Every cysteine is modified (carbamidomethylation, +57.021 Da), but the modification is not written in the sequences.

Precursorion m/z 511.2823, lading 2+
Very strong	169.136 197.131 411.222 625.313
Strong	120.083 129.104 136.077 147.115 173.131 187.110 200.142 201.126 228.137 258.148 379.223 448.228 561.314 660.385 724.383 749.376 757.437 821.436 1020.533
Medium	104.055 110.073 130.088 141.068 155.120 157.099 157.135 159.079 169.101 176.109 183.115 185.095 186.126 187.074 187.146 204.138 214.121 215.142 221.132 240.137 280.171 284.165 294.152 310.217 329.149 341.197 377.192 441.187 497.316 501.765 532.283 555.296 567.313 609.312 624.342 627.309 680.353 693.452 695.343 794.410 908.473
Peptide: LSPVLAM[Oxidation]M[Oxidation]K
Estimated confidence: very high, 99%
Runners-up: none
Molecular formula: C44H80N10O13S2 | Calculated monoisotopic mass: 1020.5348 Da | Mass error: +14.9 ppm | Share of listed intensity explained: 50% | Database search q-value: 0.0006 | Order taken from the database: L5-A6
Assigned peaks:
mz,ion
411.22,y7++
625.31,y5+
561.31,y5-CH4SO+
379.22,y7-CH4SO++
173.13,a2+
129.10,y1-H2O+
201.13,b2+
757.44,y7-CH4SO+
724.38,y6+
821.44,y7+
147.12,y1+
448.23,y4-CH4SO+
660.39,y6-CH4SO+
130.09,y1-NH3+
441.19,y3+
310.22,internal PVL
294.15,y2+
183.12,b2-H2O+
908.47,y8+
284.17,internal SPV
377.19,y3-CH4SO+
104.06,imm. M
280.17,b3-H2O+

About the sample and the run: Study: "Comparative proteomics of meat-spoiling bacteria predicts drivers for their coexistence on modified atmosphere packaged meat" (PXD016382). Recorded for this sample: material: bacterial cells; medium: meat simulation medium; time: exponential growth phase. The enzyme used for digestion was trypsin. Spectra from Q Exactive HF-X, fragmentation method HCD.